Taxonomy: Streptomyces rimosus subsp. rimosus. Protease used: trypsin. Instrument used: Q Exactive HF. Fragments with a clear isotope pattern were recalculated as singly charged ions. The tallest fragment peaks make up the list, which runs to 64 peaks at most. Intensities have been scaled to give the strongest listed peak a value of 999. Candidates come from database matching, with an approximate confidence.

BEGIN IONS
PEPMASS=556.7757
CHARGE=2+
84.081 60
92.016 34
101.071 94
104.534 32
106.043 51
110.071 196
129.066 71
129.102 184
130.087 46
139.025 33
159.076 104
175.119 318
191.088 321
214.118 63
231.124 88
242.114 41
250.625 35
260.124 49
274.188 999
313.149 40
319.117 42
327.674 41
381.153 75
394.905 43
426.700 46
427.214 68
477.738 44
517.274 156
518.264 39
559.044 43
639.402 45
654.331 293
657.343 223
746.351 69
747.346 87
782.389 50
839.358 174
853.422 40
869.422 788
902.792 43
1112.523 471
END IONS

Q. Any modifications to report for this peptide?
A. No modifications to list.

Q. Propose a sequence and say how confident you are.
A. TGTAQHGADVR, probability 99%

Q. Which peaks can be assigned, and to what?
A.
101.071 → immonium Q
110.071 → immonium H
129.066 → GA internal
159.076 → b2
175.119 → y1
242.114 → b3-H2O
250.625 → y5-NH3^2
260.124 → b3
274.188 → y2
313.149 → b4-H2O
327.674 → y6^2
381.153 → HGAD internal
427.214 → y8^2
477.738 → y9^2
517.274 → y5
654.331 → y6
782.389 → y7
839.358 → b9
853.422 → y8

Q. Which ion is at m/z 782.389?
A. You are looking at y7 at m/z 782.389, which corresponds to the last 7 residues (QHGADVR), charge 1+.

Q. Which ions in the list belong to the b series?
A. b2, b3 and b9.

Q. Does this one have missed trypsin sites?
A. Zero missed sites.

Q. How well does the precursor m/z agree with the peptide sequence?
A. Expected m/z 556.7758; deviation -0.2 ppm.